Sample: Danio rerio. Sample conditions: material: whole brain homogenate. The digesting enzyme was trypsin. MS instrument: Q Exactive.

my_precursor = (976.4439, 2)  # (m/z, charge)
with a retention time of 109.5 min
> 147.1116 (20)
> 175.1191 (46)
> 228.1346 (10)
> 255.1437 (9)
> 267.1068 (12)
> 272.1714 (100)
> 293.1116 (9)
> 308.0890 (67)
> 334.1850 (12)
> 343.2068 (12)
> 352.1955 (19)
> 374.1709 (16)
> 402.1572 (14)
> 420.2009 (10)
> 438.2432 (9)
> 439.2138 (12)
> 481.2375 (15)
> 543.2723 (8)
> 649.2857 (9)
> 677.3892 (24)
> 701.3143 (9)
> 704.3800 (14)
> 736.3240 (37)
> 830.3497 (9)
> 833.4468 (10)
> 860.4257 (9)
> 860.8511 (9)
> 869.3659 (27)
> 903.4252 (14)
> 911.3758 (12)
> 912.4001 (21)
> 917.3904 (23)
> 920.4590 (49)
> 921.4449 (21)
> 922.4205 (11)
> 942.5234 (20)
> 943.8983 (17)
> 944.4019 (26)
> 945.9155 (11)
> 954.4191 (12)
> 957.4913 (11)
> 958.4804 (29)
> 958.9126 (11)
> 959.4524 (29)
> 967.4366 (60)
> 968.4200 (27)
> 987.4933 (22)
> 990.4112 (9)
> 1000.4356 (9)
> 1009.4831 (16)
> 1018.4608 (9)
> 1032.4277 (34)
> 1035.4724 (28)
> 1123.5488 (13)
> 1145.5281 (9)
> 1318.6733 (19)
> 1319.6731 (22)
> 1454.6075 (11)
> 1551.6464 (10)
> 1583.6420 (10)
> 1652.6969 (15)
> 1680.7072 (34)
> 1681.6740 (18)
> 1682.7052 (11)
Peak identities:
- y1 +R, 175.12
- y2 +P, 272.17
- y5 +FRE, 704.38
- y7 +SE, 920.46
- y8 +D, 1035.47
- y12^2, 736.32
- y14^2 +HE, 869.37
- b3 +ITH, 352.20
- b4 +E, 481.24
- b6 +GY, 701.31
- b8 +TD, 917.39
- b9 +D, 1032.43
- b13, 1551.65
- b14 +E, 1680.71
- y2-NH3, 255.14
- y7-NH3, 903.43
- y8-NH3, 1018.46
- y12-NH3, 1454.61
- y13-NH3, 1583.64
- y14-NH3^2, 860.85
- y15-NH3^2, 911.38
- b3-H2O, 334.19
- p-H2O^2, 967.44
- internal HE, 267.11
Proposed peptide: ITHEGYTDDSEFREPR
Assignment confidence: 0.99
Monoisotopic mass: 1950.8708 Da; Bonds covered: 10 of 15; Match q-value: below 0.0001; Protein match: Alpha-2-macroglobulin receptor-associated protein precursor (lrpap1, A0A8M1PJ59); Residues: 227-242; Observed mass: 1950.873 Da